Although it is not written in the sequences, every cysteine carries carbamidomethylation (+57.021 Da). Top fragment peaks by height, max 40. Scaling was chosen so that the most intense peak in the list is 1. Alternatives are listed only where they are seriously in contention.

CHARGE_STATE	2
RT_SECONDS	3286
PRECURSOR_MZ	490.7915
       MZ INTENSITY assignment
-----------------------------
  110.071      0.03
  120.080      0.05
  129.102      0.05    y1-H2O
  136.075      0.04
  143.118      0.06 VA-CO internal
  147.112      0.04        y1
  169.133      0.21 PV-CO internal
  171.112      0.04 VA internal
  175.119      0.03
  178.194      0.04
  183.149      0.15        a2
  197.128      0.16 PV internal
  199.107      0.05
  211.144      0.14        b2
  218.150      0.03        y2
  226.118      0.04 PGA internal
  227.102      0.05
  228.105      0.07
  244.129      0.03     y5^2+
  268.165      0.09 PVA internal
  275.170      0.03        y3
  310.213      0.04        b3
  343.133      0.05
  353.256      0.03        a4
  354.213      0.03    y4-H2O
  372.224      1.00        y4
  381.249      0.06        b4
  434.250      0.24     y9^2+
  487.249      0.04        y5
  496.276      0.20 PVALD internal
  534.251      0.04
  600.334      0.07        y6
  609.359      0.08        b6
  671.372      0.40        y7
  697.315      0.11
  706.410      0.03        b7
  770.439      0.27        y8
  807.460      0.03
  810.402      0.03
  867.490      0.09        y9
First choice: LPVALDPGAK
How sure: confident
Modified residues: none; Molecular formula: C45H77N11O13; Precursor mass error: -1.8 ppm; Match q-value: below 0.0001; Species: Homo sapiens; Observed mass: 979.568 Da; Order taken from the database: none

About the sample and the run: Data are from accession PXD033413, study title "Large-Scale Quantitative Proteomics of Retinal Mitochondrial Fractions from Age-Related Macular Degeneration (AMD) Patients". Organism(s): Homo sapiens. Recorded for this sample: material: retinal pigment epithelium, organelle-enriched fraction; clinical group: early AMD (Minnesota Grading System stage 2). The peptides result from digestion with trypsin. The mass spectrometer was Orbitrap Fusion Lumos.